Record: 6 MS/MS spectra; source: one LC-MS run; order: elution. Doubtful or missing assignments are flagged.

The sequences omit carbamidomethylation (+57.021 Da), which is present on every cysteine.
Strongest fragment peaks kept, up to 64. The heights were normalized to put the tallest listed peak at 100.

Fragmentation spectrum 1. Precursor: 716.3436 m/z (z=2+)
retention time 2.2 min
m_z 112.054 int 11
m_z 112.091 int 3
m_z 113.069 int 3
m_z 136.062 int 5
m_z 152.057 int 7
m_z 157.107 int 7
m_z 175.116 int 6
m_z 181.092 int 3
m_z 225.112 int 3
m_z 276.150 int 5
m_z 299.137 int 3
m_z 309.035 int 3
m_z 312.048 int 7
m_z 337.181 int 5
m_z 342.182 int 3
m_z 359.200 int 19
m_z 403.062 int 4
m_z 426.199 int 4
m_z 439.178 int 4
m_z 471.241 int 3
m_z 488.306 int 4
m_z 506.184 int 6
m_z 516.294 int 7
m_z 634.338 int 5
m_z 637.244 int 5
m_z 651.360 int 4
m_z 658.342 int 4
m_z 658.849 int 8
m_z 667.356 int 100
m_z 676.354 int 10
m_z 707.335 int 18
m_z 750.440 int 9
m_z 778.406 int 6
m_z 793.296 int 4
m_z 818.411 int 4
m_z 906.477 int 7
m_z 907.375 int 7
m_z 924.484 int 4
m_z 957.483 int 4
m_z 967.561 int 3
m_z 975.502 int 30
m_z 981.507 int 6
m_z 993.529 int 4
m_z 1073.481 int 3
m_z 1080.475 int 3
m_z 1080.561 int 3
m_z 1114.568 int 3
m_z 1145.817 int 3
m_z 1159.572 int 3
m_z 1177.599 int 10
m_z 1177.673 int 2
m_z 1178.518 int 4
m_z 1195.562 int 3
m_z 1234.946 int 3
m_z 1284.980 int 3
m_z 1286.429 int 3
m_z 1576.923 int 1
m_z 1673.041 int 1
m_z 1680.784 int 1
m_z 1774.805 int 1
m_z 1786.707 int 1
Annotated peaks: y1+ +R 175.12; y3+ +PS 359.20; y9+ 1178.52; b4+ 516.29; b6+ +YV 778.41; b7+ +Q 906.48; b8+ +S[+79.9663] 1073.48; y1-H2O+ 157.11; y3-NH3+ 342.18; y5-NH3+ 637.24; y7-H3PO4+ 818.41; y9-H3PO4+ 1080.56; y10-H3PO4+ 1177.60; b8-H3PO4+ 975.50; b10-H3PO4+ 1159.57; precursor-H3PO4++ 667.36; precursor-H2O++ 707.34; internal-VYY 426.20
Shortlist:
- RPVYYVQS[+79.9663]PSR [99%]
Share of listed intensity explained: 57%
Bonds covered: 6 of 10
Order not shown by the fragments: R1-P2, V3-Y4, Y5-V6, P9-S10

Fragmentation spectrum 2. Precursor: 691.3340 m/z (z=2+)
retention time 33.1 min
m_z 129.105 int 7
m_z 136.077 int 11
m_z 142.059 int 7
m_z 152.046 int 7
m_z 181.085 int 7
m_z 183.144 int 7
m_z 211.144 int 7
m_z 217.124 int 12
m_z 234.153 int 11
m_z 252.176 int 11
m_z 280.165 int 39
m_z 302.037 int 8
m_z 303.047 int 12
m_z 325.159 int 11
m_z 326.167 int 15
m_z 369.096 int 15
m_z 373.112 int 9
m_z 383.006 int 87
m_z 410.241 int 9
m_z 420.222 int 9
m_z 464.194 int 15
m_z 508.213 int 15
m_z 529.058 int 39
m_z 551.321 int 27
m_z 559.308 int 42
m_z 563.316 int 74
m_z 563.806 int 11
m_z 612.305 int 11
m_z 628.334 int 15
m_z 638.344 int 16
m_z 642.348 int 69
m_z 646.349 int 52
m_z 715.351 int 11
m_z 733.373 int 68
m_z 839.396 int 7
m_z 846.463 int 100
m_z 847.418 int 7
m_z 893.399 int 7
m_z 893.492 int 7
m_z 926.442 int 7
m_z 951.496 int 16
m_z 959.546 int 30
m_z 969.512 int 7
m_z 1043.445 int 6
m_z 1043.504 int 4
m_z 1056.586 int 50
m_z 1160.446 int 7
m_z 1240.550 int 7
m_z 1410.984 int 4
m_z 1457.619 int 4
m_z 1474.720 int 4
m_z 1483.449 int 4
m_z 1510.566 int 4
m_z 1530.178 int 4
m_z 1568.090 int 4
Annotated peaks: y5+ 559.31; y6+ +S 646.35; y7+ +S 733.37; y8+ +L 846.46; y9+ +L 959.55; y10+ +P 1056.59; y11++ +S[+79.9663] 612.31; y1-H2O+ 129.11; y6-H2O+ 628.33; y7-H2O+ 715.35; y11-H3PO4++ 563.32; b6-H3PO4+ 551.32; b7-H3PO4+ 638.34; b10-H3PO4+ 951.50; precursor-H3PO4++ 642.35; internal-PL 211.14
Shortlist:
- SAS[+79.9663]PLLSSPEVSK [98%]
Share of listed intensity explained: 56%
Bonds covered: 7 of 12
Order not shown by the fragments: S1-A2, P9-K13

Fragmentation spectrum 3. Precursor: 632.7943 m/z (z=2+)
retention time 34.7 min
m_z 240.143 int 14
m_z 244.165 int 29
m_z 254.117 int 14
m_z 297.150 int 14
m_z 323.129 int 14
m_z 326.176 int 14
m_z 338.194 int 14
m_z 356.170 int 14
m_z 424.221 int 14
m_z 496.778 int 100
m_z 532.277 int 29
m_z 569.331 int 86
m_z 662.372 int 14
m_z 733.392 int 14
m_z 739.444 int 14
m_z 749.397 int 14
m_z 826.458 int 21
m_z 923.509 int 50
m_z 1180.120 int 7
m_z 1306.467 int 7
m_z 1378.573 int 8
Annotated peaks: y2+ +PK 244.17; y5+ +PDL 569.33; y7+ +AV 739.44; y8+ +S 826.46; y9+ +P 923.51; y10-H3PO4++ 496.78
Shortlist:
- SSS[+79.9663]PSAVPDLPK [90%]
Share of listed intensity explained: 59%
Bonds covered: 5 of 11
Order not shown by the fragments: S1-S3, A6-V7, P8-L10, P11-K12

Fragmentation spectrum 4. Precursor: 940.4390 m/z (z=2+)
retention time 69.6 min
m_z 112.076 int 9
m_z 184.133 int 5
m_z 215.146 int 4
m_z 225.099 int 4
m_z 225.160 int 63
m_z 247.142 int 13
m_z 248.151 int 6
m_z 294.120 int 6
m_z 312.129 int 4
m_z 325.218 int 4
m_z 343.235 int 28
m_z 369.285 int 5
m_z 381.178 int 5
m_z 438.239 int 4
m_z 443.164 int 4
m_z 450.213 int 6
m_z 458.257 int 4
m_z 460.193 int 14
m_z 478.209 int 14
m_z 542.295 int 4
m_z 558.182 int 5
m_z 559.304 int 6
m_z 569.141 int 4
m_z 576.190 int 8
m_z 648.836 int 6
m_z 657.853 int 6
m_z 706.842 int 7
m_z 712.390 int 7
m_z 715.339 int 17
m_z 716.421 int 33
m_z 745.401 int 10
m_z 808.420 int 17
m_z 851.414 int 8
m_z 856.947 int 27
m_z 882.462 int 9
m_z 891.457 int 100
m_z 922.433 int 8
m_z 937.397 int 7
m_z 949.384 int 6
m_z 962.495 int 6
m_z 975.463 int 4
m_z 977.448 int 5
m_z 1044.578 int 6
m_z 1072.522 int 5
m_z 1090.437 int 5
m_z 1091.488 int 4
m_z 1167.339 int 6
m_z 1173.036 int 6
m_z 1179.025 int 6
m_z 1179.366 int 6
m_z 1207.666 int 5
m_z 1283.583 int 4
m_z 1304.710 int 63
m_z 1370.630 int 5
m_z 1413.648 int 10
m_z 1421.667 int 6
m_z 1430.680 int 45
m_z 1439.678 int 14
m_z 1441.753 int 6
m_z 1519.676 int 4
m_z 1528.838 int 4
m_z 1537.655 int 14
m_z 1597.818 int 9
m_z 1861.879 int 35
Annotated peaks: y3+ +PVK 343.24; y4+ +D 458.26; y5+ +T 559.30; y7+ +SV 745.40; y10+ +LSV 1044.58; y11+ +Y 1207.67; y12+ +P 1304.71; y13+ +H 1441.75; y15++ +SS 808.42; y16++ +P 856.95; b5+ 576.19; b8+ +PYL 949.38; b14+ 1537.66; y13-H2O++ 712.39; y15-H2O+ 1597.82; b5-H3PO4+ 478.21; b5-H2O+ 558.18; b8-H3PO4+ 851.41; b14-H3PO4+ 1439.68; b14-H2O+ 1519.68; precursor-H3PO4++ 891.46; internal-SH 225.10; internal-SSH-H2O 294.12; internal-SSH 312.13
Shortlist:
- S[+79.9663]PSSHPYLSVSVTDPVK [99%]
Share of listed intensity explained: 48%
Bonds covered: 11 of 16
Order not shown by the fragments: S9-V10, S11-V12, P15-K17

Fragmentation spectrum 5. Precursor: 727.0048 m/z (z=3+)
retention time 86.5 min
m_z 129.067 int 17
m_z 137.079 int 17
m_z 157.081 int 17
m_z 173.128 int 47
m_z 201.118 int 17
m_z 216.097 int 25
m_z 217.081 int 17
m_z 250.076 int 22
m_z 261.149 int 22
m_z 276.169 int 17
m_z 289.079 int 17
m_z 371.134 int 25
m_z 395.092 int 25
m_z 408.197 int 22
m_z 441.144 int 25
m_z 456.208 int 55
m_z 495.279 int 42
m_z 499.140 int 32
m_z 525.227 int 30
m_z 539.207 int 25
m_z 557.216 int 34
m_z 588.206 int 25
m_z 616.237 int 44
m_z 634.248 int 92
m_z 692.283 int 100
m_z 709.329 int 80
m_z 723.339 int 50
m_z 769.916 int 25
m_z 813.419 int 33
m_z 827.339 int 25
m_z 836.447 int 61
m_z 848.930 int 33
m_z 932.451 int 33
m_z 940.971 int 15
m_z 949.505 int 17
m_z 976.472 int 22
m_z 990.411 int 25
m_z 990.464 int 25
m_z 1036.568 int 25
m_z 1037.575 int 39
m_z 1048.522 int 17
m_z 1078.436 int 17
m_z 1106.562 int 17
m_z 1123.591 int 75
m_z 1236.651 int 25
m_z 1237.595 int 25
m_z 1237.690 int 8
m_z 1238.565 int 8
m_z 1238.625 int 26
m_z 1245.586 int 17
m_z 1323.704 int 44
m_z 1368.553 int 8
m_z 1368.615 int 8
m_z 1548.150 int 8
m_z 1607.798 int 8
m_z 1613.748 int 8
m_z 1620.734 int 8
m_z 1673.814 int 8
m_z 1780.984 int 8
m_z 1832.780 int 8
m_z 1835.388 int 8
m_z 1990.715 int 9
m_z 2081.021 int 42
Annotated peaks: y7+ 723.34; y8+ +L 836.45; y9+ +I 949.51; y10+ +S 1036.57; y11+ +S 1123.59; y12+ +L 1236.65; y13+ +S 1323.70; y16++ +SSQ 813.42; y17++ +A 848.93; y11-NH3+ 1106.56; y16-H2O+ 1607.80; y19-H3PO4++ 940.97; b5-H3PO4+ 456.21; b13-H3PO4+ 1245.59; a2+ 173.13
Shortlist:
- SIS[+79.9663]DASSQSLSSILNNPHGGK [80%]
- S[+79.9663]ISDASSQSLSSILNNPHGGK [20%]
The peaks do not settle the modification site.

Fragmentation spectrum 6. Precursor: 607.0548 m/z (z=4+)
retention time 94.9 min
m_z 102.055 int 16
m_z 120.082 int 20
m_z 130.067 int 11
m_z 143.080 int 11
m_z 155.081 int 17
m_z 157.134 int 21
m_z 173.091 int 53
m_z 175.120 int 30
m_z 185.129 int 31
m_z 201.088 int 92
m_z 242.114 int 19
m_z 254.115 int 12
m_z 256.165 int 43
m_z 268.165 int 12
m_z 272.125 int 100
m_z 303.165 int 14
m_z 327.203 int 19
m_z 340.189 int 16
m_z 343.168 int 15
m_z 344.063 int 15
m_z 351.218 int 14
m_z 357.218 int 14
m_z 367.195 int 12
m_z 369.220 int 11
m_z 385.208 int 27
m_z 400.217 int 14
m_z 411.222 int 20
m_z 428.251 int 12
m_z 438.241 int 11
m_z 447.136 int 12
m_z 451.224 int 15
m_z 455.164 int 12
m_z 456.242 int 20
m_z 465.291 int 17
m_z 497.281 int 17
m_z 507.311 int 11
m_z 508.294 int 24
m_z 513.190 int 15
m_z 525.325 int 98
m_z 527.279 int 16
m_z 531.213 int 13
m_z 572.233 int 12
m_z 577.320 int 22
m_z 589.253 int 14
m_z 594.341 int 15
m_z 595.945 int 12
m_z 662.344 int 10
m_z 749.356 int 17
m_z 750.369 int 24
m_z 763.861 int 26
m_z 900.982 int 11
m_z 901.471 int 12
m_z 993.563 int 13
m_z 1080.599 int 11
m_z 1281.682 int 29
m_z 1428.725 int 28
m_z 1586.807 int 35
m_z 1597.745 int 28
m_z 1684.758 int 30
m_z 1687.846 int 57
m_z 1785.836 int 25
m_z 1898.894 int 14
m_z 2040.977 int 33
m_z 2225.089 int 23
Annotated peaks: y1+ +R 175.12; y4+ +PPR 525.33; y13++ 763.86; y14+ +A 1597.75; y15+ +S 1684.76; y16+ +T 1785.84; y16+++ 595.95; y17+ +L 1898.89; y19+ +AA 2040.98; y21+ +AL 2225.09; b2+ +AE 201.09; b3+ +A 272.13; b4+ +L 385.21; b5+ +A 456.24; b6+ +A 527.28; y4-H2O+ 507.31; y4-NH3+ 508.29; y5-H3PO4+ 594.34; y9-H3PO4+ 993.56; y9-H3PO4++ 497.28; y10-H3PO4+ 1080.60; y12-H3PO4+ 1281.68; y13-H3PO4+ 1428.73; y15-H3PO4+ 1586.81; y16-H3PO4+ 1687.85; y17-H3PO4++ 900.98; b3-H2O+ 254.12; b4-H2O+ 367.20; b5-H2O+ 438.24; a2+ 173.09; a5+ 428.25; internal-AA 143.08; internal-AL-CO 157.13; internal-AL 185.13; internal-ALA 256.17; internal-SSK 303.17; internal-ALAA 327.20; internal-PSSK 400.22; Imm-E 102.06; Imm-F 120.08
Shortlist:
- AEALAALTSAFNSSPSSKS[+79.9663]PPRR [75%]
- AEALAALTSAFNSSPS[+79.9663]SKSPPRR [10%]
- AEALAALTSAFNSSPSS[+79.9663]KSPPRR [10%]
The peaks do not settle the modification site.

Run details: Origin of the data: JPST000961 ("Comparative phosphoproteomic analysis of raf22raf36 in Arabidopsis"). Species sampled: Arabidopsis thaliana. The enzyme used for digestion was trypsin. Note that the instrument was TripleTOF 5600.